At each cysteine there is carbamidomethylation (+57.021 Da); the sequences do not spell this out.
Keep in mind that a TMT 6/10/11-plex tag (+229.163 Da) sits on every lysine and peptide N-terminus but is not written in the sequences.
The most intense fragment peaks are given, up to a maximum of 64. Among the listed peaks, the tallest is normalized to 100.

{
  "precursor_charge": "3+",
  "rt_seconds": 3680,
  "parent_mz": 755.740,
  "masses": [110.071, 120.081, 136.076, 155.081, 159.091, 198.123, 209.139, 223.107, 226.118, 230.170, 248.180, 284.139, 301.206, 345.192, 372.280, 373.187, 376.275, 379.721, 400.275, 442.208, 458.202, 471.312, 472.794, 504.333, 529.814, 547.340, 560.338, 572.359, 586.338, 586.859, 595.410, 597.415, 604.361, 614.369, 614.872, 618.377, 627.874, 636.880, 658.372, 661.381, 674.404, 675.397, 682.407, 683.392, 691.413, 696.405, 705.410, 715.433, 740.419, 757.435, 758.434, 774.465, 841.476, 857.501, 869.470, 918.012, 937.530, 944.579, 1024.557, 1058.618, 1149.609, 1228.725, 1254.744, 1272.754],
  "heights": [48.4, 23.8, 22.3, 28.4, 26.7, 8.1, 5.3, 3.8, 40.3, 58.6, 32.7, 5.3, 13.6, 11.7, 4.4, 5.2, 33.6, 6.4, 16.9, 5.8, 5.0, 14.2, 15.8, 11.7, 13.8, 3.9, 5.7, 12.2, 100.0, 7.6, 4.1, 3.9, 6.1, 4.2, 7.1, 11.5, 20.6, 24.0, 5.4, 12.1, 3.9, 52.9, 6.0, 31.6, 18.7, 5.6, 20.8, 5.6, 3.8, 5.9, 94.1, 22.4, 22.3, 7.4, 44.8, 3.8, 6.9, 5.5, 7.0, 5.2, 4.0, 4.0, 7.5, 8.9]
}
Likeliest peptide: AVADPWPGAFSYVGNQK
Est. probability: 0.99
Mods: only the fixed ones
Molecular formula: C100[13C]8H159N23[15N]2O28
Theoretical neutral mass: 2264.1995 Da
Matched intensity: 57%
Backbone bonds with an ion: 13 of 16
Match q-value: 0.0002
Fragment assignments: immonium F at 120.081 | immonium Y at 136.076 | PG internal at 155.081 | immonium W at 159.091 | PGA internal at 226.118 | cleaved tag at 230.170 | PW internal at 284.139 | b_1 at 301.206 | a_2 at 372.280 | PGAF internal at 373.187 | y_1 at 376.275 | b_2 at 400.275 | b_3 at 471.312 | y_2 at 504.333 | b_4 at 586.338 | y_3 at 618.377 | y_4-NH3 at 658.372 | y_4 at 675.397 | b_5 at 683.392 | y_5-NH3 at 757.435 | y_5 at 774.465 | a_6 at 841.476 | b_6 at 869.470 | y_6 at 937.530 | y_7 at 1024.557

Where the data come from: Digested with trypsin.